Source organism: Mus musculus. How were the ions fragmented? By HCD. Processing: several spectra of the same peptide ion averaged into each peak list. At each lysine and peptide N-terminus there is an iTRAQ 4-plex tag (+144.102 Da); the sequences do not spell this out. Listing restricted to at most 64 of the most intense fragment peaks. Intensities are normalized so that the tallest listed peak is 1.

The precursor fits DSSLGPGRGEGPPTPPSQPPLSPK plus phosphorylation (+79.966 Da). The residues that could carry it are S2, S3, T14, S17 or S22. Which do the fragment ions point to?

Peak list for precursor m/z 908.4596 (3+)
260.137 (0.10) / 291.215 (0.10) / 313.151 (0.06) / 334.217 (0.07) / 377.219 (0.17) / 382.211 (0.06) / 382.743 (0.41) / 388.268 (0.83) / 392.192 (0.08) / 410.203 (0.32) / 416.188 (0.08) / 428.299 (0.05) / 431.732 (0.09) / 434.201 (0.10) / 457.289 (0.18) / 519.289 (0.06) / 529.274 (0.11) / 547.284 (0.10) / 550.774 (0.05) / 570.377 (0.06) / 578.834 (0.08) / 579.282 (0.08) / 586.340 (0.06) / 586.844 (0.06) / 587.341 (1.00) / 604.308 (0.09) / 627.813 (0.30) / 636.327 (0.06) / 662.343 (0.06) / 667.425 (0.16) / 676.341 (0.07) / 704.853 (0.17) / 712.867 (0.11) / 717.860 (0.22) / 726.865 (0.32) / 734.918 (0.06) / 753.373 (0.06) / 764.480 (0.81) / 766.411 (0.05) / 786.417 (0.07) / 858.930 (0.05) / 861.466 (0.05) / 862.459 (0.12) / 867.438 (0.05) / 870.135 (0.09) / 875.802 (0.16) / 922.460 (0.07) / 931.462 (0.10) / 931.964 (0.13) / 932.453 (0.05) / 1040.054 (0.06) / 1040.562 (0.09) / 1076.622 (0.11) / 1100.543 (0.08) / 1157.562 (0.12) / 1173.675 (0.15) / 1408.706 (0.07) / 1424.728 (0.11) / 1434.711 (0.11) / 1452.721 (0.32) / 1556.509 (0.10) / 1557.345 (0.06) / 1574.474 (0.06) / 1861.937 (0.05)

Ion evidence (y6²⁺ at 431.732, y6 at 862.459 and b18²⁺ at 931.462) fits S22, not S17. Localization to S22 is in line with y6²⁺ at 431.732, y6 at 862.459 and b18²⁺ at 931.462; localization to T14 is not. When tested against b12²⁺ at 627.813, b14²⁺ at 726.865 and b14 at 1452.721, the placement at S22 holds and the placement at S3 does not. The modification is assigned to S22: DSSLGPGRGEGPPTPPSQPPLS[+79.9663]PK.

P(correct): 99%
Assignments: b1 260.137; y1 291.215; int(PSQ) 313.151; y5-H3PO4²⁺ 334.217; y6-H3PO4²⁺ 382.743; y2 388.268; int(PPSQ) 410.203; b3-H2O 416.188; y6²⁺ 431.732; b3 434.201; y3-H3PO4 457.289; a4 519.289; b4-H2O 529.274; b4 547.284; b10²⁺ 550.774; y4-H3PO4 570.377; b11²⁺ 579.282; y10-H3PO4²⁺ 587.341; b5 604.308; b12²⁺ 627.813; y10²⁺ 636.327; y5-H3PO4 667.425; b13²⁺ 676.341; b14-H2O²⁺ 717.860; b14²⁺ 726.865; y13-H3PO4²⁺ 734.918; y6-H3PO4 764.480; b17-NH3²⁺ 858.930; y6 862.459; b17²⁺ 867.438; prec-H3PO4³⁺ 875.802; b18-H2O²⁺ 922.460; b18²⁺ 931.462; b18²⁺+i 931.964; b18²⁺+2i 932.453; y20-H3PO4²⁺ 1040.054; y20-H3PO4²⁺+i 1040.562; y9-H3PO4 1076.622; b10 1100.543; b11 1157.562; y10-H3PO4 1173.675; a14 1424.728; b14-H2O 1434.711; b14 1452.721; b18 1861.937